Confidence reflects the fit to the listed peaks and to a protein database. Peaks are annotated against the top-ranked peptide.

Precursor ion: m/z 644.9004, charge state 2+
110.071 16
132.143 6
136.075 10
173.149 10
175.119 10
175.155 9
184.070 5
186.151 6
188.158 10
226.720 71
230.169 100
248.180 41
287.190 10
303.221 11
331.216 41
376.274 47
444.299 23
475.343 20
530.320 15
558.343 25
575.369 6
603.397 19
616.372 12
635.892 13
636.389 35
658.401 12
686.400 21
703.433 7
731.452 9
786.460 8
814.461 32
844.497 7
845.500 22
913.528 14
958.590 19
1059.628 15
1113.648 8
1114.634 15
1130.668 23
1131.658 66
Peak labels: {"376.274": "y1 +K(+229.16)", "475.343": "y2 +V", "603.397": "y3 +Q", "731.452": "y4 +Q", "845.500": "y5 +N", "958.590": "y6 +L", "331.216": "b1 +(+229.16)-T", "444.299": "b2 +L", "558.343": "b3 +N", "686.400": "b4 +Q", "814.461": "b5 +Q", "913.528": "b6 +V", "303.221": "a1", "658.401": "a4", "786.460": "a5", "635.892": "p-H2O^2+", "636.389": "p-NH3^2+", "230.169": "tag ion"}
Possible identities: {"(+229.16)-TLNQQVK(+229.16)": "99%"}
Mods: a TMT 6/10/11-plex tag on the N-terminus and a TMT 6/10/11-plex tag on K7 | Chemical formula: C51[13C]8H103N13[15N]2O16 | Mass error: -4.2 ppm | Matched intensity: 55% | Cleavages seen: 6 of 6 | Measured neutral mass: 1287.786 Da | Peptide ends: one end was not made by the enzyme

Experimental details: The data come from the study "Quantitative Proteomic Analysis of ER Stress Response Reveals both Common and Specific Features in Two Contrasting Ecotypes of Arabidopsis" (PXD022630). The sample comes from Arabidopsis thaliana. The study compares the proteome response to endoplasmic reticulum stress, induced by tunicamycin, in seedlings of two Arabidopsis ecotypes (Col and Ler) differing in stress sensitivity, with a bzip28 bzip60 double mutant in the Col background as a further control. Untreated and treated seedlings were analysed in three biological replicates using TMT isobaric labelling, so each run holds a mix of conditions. Recorded for this sample: material: whole seedlings. Protein digestion was performed with trypsin. The fragmentation method was HCD, and the measurements were made on Q Exactive.